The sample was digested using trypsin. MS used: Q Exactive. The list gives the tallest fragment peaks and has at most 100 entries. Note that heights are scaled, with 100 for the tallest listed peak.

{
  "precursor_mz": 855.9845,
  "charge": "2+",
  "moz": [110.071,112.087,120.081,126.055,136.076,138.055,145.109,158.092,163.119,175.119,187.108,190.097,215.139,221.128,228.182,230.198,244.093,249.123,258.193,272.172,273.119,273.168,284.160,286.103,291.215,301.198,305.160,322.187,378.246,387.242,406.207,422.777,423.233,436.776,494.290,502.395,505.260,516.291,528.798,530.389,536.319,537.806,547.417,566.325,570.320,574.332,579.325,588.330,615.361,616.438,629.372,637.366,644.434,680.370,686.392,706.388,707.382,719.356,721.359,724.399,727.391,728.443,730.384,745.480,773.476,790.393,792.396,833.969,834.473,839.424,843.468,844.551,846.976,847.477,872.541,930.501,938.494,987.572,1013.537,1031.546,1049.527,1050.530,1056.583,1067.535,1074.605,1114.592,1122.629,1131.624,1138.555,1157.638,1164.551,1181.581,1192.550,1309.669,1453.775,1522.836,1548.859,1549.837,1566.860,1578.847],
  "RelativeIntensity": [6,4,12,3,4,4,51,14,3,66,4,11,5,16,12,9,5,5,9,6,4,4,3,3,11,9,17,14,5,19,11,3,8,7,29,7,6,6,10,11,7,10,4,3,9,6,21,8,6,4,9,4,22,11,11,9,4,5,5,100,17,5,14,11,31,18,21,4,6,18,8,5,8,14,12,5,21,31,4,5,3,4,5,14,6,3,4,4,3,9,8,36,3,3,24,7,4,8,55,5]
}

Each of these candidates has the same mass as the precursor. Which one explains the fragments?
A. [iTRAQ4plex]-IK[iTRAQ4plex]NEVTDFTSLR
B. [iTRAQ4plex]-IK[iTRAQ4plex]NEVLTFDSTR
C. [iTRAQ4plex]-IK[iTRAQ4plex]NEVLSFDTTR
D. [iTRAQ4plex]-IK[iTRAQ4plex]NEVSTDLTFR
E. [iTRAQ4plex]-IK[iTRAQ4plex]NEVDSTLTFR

E: [iTRAQ4plex]-IK[iTRAQ4plex]NEVDSTLTFR.

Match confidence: confident
Labelled peaks: {"immonium R-17": 112.087, "immonium F": 120.081, "intact tag": 145.109, "y1-17": 158.092, "y1": 175.119, "internal TL": 215.139, "internal TF-28": 221.128, "a1": 230.198, "internal NE": 244.093, "internal TF": 249.123, "b1": 258.193, "y2-17": 305.160, "y2": 322.187, "y3-17": 406.207, "y3": 423.233, "b6^2+": 494.290, "a2": 502.395, "internal K[iTRAQ4plex]NE": 516.291, "b7-18^2+": 528.798, "b2": 530.389, "y4": 536.319, "b7^2+": 537.806, "b8-18^2+": 579.325, "b8^2+": 588.330, "internal K[iTRAQ4plex]NEV": 615.361, "a3": 616.438, "y5": 637.366, "b3": 644.434, "b10-18^2+": 686.392, "y6-18": 706.388, "y6": 724.399, "y11^2+": 727.391, "a4": 745.480, "b4": 773.476, "y7": 839.424, "a5": 844.551, "p-18^2+": 846.976, "p-17^2+": 847.477, "b5": 872.541, "y8": 938.494, "b6": 987.572, "y9-18": 1049.527, "y9-18 isotope": 1050.530, "b7-18": 1056.583, "y9": 1067.535, "b7": 1074.605, "b8-18": 1157.638, "y10-17": 1164.551, "y10": 1181.581, "y11": 1453.775}